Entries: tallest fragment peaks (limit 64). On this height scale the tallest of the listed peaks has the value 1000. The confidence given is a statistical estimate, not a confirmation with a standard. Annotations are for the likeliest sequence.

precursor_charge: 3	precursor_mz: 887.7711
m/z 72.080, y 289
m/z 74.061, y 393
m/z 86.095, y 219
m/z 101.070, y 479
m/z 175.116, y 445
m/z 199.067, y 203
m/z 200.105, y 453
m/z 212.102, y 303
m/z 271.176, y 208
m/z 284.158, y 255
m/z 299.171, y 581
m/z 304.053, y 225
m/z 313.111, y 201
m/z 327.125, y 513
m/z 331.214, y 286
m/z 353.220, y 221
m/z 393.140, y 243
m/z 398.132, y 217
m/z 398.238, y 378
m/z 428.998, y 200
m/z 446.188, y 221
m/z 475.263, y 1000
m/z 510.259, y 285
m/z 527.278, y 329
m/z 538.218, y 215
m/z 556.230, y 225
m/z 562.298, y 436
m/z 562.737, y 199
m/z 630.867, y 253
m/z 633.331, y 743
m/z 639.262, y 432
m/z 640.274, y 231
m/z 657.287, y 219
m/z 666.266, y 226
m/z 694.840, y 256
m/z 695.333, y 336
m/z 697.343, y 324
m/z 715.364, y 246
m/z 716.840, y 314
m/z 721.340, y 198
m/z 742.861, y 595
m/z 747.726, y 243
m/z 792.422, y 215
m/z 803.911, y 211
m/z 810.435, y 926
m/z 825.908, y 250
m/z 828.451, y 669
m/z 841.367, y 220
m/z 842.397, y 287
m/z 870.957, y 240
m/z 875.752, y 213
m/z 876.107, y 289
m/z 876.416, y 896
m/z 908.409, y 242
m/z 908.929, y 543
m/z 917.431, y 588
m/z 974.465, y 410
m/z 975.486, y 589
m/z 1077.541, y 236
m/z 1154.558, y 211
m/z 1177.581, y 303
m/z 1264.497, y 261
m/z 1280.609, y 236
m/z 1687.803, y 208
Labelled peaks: 72.080 is immonium V; 74.061 is immonium T; 86.095 is immonium L/I; 101.070 is a1; 175.116 is y1; 200.105 is b2; 212.102 is internal PN; 271.176 is a3; 299.171 is b3; 331.214 is y3; 398.238 is b4; 446.188 is internal DTQT; 475.263 is y5; 510.259 is b5-17; 527.278 is b5; 562.298 is y6; 633.331 is y7; 657.287 is internal PNDTQT; 694.840 is y14-18^2; 695.333 is y14-17^2; 697.343 is b7-18; 715.364 is b7; 810.435 is b8-18; 828.451 is b8; 876.416 is y9; 908.929 is y18-17^2; 917.431 is y18^2; 975.486 is y10; 1154.558 is b11; 1177.581 is y12
Sequence: QAVVESTLPNDTQTTTVNEASGSGVR, almost certain
PTMs: none
Elemental formula: C108H181N33O45
Matched intensity: 60%
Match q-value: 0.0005
Species: Haloferax mediterranei
Observed mass: 2660.291 Da
Stretches of unproven order: Q1-A2, S6-T7, P9-D11, T12-T14, N18-E19, G22-S23, G24-V25

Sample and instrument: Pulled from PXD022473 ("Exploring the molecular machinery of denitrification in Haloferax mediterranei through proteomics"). The sample material stems from Haloferax mediterranei ATCC 33500. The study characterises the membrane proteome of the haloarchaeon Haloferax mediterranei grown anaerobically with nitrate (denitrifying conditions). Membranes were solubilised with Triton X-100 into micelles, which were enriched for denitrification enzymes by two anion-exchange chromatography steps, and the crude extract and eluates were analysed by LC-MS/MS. Sample conditions: strain: R-4 (ATCC 33500); material: membrane fraction (detergent micelles); genotype: wild type; treatment: anaerobic with 50 mM nitrate (denitrifying); time: 6 days anaerobic incubation; medium: 20% salt water with 0.5% yeast extract; extract: Triton X-100 solubilised membrane proteins; method: reversed-phase peptide LC, positive ESI QTOF, Auto MS/MS. The protease here was trypsin. Which fragmentation method? CID.